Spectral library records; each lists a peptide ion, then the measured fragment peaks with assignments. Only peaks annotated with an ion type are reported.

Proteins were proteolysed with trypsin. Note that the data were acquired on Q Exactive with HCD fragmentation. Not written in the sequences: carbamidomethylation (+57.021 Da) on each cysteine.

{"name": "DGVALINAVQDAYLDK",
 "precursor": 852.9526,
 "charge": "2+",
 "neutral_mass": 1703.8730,
 "mz": [129.102,136.075,147.113,157.133,185.128,228.134,229.117,244.092,244.129,262.140,272.123,315.166,343.160,375.222,428.249,438.234,456.243,538.281,609.321,724.338,835.387,951.475,1022.503,1136.558,1249.634,1362.727],
 "h": [439,338,274,139,143,238,132,173,327,205,428,457,999,163,543,169,587,224,257,206,174,224,276,723,460,214],
 "label": ["y1-H2O","immonium Y","y1","internal AL-CO","internal AL","internal IN","internal LD","internal QD","a3","y2","b3","a4","b4","y3","a5","b5-H2O","b5","y4","y5","y6","y7-NH3","y8","y9","y10","y11","y12"]}
Chance of being right: 0.90

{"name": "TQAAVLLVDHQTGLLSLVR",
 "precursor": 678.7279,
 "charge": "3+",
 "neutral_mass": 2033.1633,
 "mz": [110.071,175.118,212.104,254.149,271.139,272.162,314.209,326.246,354.178,372.183,385.243,427.288,453.242,474.304,480.218,562.334,587.385,611.335,619.845,660.371,669.380,669.880,725.923,757.494,782.463,831.994,858.540,969.568,986.597,1106.629,1123.658,1238.683,1337.752],
 "h": [514,603,98,568,499,348,349,104,222,130,423,120,174,353,103,566,245,140,194,152,386,471,483,658,675,345,862,169,816,101,675,999,557],
 "label": ["immonium H","y1","b2-H2O","internal TGL-H2O","internal QAA","internal TGL","internal LLS","internal VLL","b4-H2O","b4","internal TGLL","internal LLSL","b5-H2O","y4","internal VDHQ","y10++","y5","y11-NH3++","y11++","y12-H2O++","y12++","y12++ isotope","y13++","y7","y14++","y15++","y8","y9-NH3","y9","y10-NH3","y10","y11","y12"]}
Chance of being right: 0.98

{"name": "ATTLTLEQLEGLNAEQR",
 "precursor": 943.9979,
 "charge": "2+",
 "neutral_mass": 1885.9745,
 "mz": [155.082,173.092,175.119,187.144,197.129,215.139,228.133,240.097,242.150,243.135,256.129,258.109,274.139,286.149,298.176,303.176,316.188,344.179,369.215,371.191,387.218,432.219,470.261,488.267,503.256,583.345,600.278,617.301,712.387,730.386,770.371,787.405,858.467,898.439,916.447,1029.527,1139.574,1140.565,1157.595,1268.622,1286.632,1399.720,1483.738,1500.761,1613.835],
 "h": [58,55,210,155,64,190,62,43,35,65,637,51,132,55,200,363,134,64,156,66,81,149,174,147,173,141,48,453,68,185,43,999,49,74,846,569,106,155,487,117,684,307,53,314,49],
 "label": ["b2-H2O","b2","y1","internal TL-CO","internal TL-H2O","internal TL","internal LN","internal EQ-H2O","internal QL","internal LE","b3-H2O","internal EQ","b3","y2-NH3","internal TTL-H2O","y2","internal TTL","internal TLE","b4-H2O","internal LEQ","b4","y3","b5-H2O","b5","y4","b6-H2O","y5-NH3","y5","b7-H2O","b7","y7-NH3","y7","b8","y8-H2O","y8","y9","b11-H2O","b11-NH3","b11","y11-H2O","y11","y12","y13-NH3","y13","y14"]}
Chance of being right: 0.99